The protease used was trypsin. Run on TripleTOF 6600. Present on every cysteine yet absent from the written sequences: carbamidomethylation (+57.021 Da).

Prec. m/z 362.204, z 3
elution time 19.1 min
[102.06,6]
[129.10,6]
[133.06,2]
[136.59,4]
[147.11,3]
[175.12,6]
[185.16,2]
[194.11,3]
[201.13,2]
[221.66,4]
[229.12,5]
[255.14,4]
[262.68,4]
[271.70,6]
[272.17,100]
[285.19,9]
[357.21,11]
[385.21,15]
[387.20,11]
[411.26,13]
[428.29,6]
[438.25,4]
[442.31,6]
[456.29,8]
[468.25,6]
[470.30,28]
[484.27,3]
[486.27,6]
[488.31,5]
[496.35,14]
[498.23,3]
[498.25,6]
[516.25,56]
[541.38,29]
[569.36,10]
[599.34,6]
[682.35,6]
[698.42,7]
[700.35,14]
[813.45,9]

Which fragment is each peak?
175.12 y1 +R, 272.17 y2 +P, 136.59 y2^2, 387.20 y3 +D, 516.25 y4 +E, 486.27 y8^2, 357.21 b3 +IKD, 470.30 b4 +I, 569.36 b5 +V, 285.19 b5^2, 698.42 b6 +E, 813.45 b7 +D, 255.14 y2-17, 498.23 y4-18, 442.31 a4, 201.13 internal-DI-28, 229.12 internal-DI, 456.29 internal-KDIV, 102.06 imm(E)

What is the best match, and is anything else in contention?
IKDIVEDPR [99%]

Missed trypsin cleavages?
1 missed, following K2.